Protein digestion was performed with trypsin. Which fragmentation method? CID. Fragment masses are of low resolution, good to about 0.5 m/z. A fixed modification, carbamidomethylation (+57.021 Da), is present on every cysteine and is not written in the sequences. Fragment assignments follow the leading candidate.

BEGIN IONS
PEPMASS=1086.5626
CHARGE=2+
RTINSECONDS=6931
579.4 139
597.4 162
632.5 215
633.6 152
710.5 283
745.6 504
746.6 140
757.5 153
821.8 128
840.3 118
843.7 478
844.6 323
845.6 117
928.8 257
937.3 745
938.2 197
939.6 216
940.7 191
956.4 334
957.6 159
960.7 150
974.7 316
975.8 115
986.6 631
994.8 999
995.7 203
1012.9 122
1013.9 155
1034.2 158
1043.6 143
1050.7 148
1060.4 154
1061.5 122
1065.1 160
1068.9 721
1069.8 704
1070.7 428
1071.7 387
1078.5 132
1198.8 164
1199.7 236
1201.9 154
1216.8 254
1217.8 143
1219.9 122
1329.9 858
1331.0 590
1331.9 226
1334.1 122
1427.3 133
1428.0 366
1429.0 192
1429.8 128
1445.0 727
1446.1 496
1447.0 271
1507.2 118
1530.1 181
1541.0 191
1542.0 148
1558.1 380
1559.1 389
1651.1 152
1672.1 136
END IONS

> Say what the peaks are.
632.5 y5
745.6 y6 +I
974.7 y8 +ND
1216.8 y10 +QN
1329.9 y11 +L
1445.0 y12 +D
1558.1 y13 +L
937.3 y16++ +TTL
994.8 y17++ +D
843.7 b8
1198.8 b11 +LQN
1428.0 b13 +ND
1541.0 b14 +I
1013.9 b18++
1199.7 y10-NH3
597.4 b6-H2O
710.5 b7-H2O
746.6 y6 M+1
844.6 b8 M+1
975.8 y8 M+1
1217.8 y10 M+1
1331.0 y11 M+1
1429.0 b13 M+1
1446.1 y12 M+1
1542.0 b14 M+1
1559.1 y13 M+1

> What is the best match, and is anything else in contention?
SPDTTLLDLQNNDISELRK - almost certain

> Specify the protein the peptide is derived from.
Biglycan (BGN, P21810), residues 89 to 107.

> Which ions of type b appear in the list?
b8, b11, b13, b14 and b18.

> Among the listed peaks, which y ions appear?
y5, y6, y8, y10, y11, y12, y13, y16 and y17.

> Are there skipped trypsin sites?
1; cleavage was missed after R18.